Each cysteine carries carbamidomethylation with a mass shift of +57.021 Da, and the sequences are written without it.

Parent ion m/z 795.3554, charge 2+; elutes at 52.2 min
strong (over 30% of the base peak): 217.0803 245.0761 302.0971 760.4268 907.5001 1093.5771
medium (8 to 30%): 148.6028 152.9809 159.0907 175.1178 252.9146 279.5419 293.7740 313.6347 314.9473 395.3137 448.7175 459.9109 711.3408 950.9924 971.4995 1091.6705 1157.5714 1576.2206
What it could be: {"DEGMWFLM[+15.9949]FIER": "99%"}
Mods: oxidation on M8; Formula: C73H104N16O20S2; Precursor mass error: -5.8 ppm; Explained intensity: 71%; From protein: Dipeptidyl-peptidase (Fjoh_0416, A5FMW8); Observed mass: 1588.696 Da; Order taken from the database: D1-E2, F6-L7, M8-E11
Peak annotations:
  175.1178 y1
  711.3408 y5
  971.4995 y7
  1157.5714 y8
  245.0761 b2
  302.0971 b3
  760.4268 y6-CH4SO
  907.5001 y7-CH4SO
  1093.5771 y8-CH4SO
  217.0803 a2
  159.0907 immonium W

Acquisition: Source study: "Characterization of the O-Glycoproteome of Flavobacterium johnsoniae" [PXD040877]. Source organism: Flavobacterium johnsoniae UW101. Protein digestion was performed with trypsin. Measurements were performed with Orbitrap Fusion Lumos as the instrument.